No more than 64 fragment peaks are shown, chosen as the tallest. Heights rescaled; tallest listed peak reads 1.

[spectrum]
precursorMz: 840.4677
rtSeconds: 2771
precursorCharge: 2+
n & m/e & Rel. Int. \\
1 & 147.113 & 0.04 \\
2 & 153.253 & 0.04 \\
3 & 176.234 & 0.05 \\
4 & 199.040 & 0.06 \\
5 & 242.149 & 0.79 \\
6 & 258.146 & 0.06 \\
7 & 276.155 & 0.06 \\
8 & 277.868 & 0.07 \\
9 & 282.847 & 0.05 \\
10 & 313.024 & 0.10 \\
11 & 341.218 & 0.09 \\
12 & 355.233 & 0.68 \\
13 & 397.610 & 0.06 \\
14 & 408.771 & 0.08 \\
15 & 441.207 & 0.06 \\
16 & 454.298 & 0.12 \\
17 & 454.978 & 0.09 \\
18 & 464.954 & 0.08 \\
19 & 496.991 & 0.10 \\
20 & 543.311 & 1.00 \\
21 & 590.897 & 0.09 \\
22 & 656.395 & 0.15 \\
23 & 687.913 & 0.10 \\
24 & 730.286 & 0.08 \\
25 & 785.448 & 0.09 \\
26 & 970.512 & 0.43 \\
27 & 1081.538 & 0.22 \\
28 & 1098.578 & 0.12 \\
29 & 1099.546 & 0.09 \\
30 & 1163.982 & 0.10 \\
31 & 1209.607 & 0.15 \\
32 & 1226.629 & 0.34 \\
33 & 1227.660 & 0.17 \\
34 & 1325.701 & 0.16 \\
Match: LQLVQQGQELPGLEK
Certainty: almost certain, 99%
Mods: none | Protein match: Peroxisomal biogenesis factor 39 (PEX39, Q5I0X4) | Protein positions: 25-39 | Order not fixed by the main ion series: L1-Q2, G7-E9, P11-L13
What each peak is: 147.113 y1, 276.155 y2, 543.311 y5, 656.395 y6, 970.512 y9, 1098.578 y10, 1226.629 y11, 1325.701 y12, 242.149 b2, 355.233 b3, 454.298 b4, 258.146 y2-H2O, 1081.538 y10-NH3, 1209.607 y11-NH3, 341.218 int QLV

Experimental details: Source organism: Homo sapiens. Precursor fragmentation: HCD.